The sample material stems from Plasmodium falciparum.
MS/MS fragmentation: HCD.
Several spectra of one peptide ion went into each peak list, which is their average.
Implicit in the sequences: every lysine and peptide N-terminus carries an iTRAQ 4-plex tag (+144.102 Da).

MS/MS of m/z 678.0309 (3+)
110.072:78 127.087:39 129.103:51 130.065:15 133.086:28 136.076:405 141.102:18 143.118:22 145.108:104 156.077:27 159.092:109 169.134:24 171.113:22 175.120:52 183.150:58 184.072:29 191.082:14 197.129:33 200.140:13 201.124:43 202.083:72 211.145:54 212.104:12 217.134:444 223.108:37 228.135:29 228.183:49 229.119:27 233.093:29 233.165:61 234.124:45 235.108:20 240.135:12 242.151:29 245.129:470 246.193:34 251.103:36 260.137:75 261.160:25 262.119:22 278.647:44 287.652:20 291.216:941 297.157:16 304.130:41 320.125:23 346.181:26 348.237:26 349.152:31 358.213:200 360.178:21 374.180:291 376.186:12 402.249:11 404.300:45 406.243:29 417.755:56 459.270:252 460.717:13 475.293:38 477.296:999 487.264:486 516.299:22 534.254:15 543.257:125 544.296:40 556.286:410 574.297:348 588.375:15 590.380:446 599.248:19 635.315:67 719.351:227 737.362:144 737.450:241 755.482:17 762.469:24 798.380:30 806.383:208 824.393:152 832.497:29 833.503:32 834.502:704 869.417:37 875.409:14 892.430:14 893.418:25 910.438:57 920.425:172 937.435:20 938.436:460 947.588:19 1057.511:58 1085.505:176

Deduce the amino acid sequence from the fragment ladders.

The precursor appears at m/z 678.0309 with charge 3+; its neutral mass is 2031.071 Da.

From the C-terminus, the y series, with water plus one proton (19.018) as its origin:
y1 291.216: +272.198 = K(+144.10)
y2 477.296: +186.080 = W
y3 590.380: +113.084 = L/I
y4 737.450: +147.070 = F
y5 834.502: +97.052 = P
y6 947.588: +113.086 = L/I
Subtract the last y ion from the whole peptide (MH+): 1084.49 = a gap, left open

b series, N-terminal end first, starting from the mass of a proton (1.007):
b1 260.137: +259.130 = D with the terminal +144.10
b2 374.180: +114.043 = N
b3 487.264: +113.084 = L/I
b4 574.297: +87.033 = S
b5 737.362: +163.065 = Y
b6 824.393: +87.031 = S
b7 938.436: +114.043 = N
b8 1085.505: +147.069 = F

The peptide matched here is DNISYSNFLPFLWK; its mass is calculated as 2031.071 Da. Caveat: nothing in these steps tells L from I.

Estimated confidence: confident, 99%
Ion assignments:
Imm-Y	136.076
cleaved tag	145.108
Imm-W	159.092
int LP-CO	183.150
int SN-H2O	184.072
int NI-CO	200.140
int IS	201.124
int SN	202.083
int LP	211.145
int PF-CO	217.134
int SY-CO	223.108
int NI	228.135
int SY-H2O	233.093
int FL-CO	233.165
int NF-CO	234.124
int PF	245.129
int SY	251.103
b1	260.137
int FL	261.160
int NF	262.119
y1	291.216
a2	346.181
int SNF	349.152
int FLP	358.213
b2	374.180
y5++	417.755
a3	459.270
y2	477.296
b3	487.264
int PFLW	544.296
b4-H2O	556.286
b4	574.297
y3	590.380
b5-H2O	719.351
b5	737.362
y4	737.450
b6-H2O	806.383
b6	824.393
y5	834.502
a7	910.438
b7-H2O	920.425
b7	938.436
y6	947.588
a8	1057.511
b8	1085.505